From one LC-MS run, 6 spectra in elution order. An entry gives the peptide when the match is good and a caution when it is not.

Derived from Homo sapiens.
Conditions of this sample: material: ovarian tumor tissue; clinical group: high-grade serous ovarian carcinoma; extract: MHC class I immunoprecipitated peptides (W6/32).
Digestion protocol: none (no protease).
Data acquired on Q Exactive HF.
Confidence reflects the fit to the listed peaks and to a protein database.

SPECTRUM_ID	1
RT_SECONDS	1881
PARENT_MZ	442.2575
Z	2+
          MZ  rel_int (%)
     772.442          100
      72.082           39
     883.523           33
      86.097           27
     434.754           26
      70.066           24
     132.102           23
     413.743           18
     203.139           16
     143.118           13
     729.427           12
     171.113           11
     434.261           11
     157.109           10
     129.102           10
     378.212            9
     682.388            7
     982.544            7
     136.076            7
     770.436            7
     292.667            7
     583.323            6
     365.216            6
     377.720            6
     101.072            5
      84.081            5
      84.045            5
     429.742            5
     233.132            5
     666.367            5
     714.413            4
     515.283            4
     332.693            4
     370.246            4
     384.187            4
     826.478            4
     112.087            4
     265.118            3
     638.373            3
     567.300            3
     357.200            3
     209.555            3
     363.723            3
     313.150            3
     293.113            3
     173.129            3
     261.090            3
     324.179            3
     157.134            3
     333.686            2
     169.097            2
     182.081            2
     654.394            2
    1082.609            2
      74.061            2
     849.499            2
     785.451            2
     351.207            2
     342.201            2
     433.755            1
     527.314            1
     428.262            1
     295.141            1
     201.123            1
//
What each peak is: no ion series assigned
Possible peptides: no confident match

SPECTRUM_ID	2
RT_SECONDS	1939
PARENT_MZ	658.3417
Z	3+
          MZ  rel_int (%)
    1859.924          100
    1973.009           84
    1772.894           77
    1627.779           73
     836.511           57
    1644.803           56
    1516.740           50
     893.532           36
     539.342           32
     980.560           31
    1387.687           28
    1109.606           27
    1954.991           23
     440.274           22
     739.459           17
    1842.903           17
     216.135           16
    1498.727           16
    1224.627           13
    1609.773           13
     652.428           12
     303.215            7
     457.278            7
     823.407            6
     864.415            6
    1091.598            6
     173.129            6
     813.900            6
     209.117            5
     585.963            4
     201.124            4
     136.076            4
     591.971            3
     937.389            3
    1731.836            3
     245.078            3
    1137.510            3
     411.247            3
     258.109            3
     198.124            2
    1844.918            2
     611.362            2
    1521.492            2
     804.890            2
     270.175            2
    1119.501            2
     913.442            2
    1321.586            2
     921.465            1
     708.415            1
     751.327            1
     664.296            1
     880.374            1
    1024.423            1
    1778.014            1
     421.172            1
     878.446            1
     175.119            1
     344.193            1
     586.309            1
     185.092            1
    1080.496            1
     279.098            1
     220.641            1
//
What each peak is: no ion series assigned
Possible peptides: unassigned

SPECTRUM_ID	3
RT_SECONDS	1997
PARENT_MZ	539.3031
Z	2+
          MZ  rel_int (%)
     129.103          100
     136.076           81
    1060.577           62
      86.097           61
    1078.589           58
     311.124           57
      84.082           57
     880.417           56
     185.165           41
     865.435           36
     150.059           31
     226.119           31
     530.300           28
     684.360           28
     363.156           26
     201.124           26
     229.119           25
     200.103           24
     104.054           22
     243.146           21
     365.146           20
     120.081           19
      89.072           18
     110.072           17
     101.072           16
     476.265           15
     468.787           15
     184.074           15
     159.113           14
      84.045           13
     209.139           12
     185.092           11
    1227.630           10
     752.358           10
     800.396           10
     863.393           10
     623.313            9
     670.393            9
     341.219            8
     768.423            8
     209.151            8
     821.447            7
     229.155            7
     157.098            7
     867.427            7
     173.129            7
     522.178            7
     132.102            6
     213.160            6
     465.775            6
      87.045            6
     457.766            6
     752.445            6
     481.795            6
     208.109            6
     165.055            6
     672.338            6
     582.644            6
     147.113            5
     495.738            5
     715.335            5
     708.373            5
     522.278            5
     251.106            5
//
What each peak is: no ion series assigned
Possible peptides: no confident match

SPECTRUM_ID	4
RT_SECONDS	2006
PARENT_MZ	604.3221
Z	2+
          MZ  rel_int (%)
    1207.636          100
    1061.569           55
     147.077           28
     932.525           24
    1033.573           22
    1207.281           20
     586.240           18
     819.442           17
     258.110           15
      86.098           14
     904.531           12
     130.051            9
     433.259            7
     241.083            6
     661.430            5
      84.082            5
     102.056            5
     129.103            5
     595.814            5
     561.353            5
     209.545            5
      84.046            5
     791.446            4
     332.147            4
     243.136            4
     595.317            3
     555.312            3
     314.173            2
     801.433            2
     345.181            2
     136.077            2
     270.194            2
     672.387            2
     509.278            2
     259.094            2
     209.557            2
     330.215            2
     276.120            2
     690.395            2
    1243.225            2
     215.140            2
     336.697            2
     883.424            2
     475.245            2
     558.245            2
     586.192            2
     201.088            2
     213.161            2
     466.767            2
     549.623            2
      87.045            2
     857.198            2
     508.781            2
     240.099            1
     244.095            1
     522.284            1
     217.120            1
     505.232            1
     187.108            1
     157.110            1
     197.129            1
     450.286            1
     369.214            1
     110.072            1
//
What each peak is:
ion	m/z
y1+ +Q	147.077
y2+ +E	276.120
b2+ +RL	270.194
b3+ +Y	433.259
b4+ +K	561.353
b5+ +E	690.395
b6+ +E	819.442
b7+ +L	932.525
b7++	466.767
b8+ +E	1061.569
y1-NH3+	130.051
y2-H2O+	258.110
y2-NH3+	259.094
b5-H2O+	672.387
b5-H2O++	336.697
b6-H2O+	801.433
b8-H2O++	522.284
a6+	791.446
a7+	904.531
a8+	1033.573
parent-H2O++	595.317
parent-NH3++	595.814
parent+	1207.636
internal EL-CO	215.140
internal EL	243.136
imm E-H2O	84.046
imm K-NH3	84.082
imm L/I	86.098
imm E	102.056
imm Y	136.077
Possible peptides:
#1 RLYKEELEQ (0.98)
Explained intensity: 77%
Backbone bonds with an ion: 7 of 8
Order not shown by the fragments: R1-L2

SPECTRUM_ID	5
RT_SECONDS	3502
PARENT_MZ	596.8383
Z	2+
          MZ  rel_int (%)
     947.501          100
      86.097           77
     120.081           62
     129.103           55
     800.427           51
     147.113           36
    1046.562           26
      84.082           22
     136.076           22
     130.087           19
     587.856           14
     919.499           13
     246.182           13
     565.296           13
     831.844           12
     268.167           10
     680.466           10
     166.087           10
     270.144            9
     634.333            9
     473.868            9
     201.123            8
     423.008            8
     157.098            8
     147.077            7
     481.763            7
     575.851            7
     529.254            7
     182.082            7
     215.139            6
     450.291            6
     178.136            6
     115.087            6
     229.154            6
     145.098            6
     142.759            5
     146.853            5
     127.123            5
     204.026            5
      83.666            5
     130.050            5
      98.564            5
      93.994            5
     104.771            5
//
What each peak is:
ion	m/z
y1+ +K	147.113
y2+ +V	246.182
b8+	800.427
b9+ +F	947.501
b10+ +V	1046.562
y1-H2O+	129.103
y1-NH3+	130.087
y2-NH3+	229.154
a9+	919.499
internal SL	201.123
imm K-NH3	84.082
imm L/I	86.097
imm F	120.081
Possible peptides:
#1 GSLRDSALFVK (0.85)
Explained intensity: 67%
Backbone bonds with an ion: 3 of 10
Order not shown by the fragments: G1-L8

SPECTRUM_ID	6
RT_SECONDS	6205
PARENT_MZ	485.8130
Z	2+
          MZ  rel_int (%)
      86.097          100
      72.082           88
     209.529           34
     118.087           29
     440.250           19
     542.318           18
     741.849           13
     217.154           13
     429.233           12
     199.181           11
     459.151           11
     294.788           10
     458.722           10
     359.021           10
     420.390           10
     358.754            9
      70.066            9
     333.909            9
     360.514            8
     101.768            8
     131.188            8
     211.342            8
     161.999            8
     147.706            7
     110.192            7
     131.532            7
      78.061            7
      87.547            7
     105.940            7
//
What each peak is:
ion	m/z
y1+ +V	118.087
y2+ +V	217.154
b4+	429.233
b5+ +L	542.318
imm V	72.082
imm L/I	86.097
Possible peptides:
#1 SIIDLIVVV (0.85)
Explained intensity: 53%
Backbone bonds with an ion: 4 of 8
Order not shown by the fragments: S1-D4, I6-V7